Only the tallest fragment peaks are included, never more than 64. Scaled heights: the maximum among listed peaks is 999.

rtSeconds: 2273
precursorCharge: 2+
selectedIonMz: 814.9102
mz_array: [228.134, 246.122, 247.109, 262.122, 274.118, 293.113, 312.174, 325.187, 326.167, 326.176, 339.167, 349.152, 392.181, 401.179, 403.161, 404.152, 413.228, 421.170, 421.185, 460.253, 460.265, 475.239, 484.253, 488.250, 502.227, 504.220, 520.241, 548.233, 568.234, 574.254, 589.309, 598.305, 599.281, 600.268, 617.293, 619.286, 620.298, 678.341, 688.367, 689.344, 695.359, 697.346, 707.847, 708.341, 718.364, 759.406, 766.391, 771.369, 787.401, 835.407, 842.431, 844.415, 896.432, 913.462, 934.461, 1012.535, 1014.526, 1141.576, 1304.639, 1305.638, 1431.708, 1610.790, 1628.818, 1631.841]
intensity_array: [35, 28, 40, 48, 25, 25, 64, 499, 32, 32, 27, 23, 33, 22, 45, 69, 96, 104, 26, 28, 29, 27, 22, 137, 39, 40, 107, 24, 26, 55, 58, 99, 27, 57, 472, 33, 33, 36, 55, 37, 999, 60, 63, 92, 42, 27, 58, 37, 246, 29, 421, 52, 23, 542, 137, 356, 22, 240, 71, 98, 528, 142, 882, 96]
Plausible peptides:
1. PVQYEVAFPNATHR (firm, 99%)
Mods: none | Precursor error: -3.0 ppm | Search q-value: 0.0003 | Organism: Caulobacter vibrioides | Measured neutral mass: 1627.806 Da | Residues the ladder does not order: V2-Q3, N10-A11, H13-R14
Explained peaks:
312.174: y2
413.228: y3
598.305: y5
695.359: y6
842.431: y7
913.462: y8
1012.535: y9
1141.576: y10
1304.639: y11
766.391: y13++
325.187: b3
488.250: b4
617.293: b5
787.401: b7
934.461: b8
678.341: y6-NH3
896.432: y8-NH3
707.847: y12-H2O++
708.341: y12-NH3++
599.281: b5-H2O
600.268: b5-NH3
460.253: a4
759.406: a7
1628.818: p
228.134: int VQ
293.113: int YE
392.181: int YEV
403.161: int QYE-H2O
421.170: int QYE
520.241: int VQYE
1305.638: y11 isotope

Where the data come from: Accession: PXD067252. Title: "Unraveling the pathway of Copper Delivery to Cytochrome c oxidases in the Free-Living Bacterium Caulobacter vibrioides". Species: Caulobacter vibrioides NA1000. Experimental condition: strain: NA1000; material: whole cells. Protease: trypsin. The mass spectrometer was timsTOF Pro.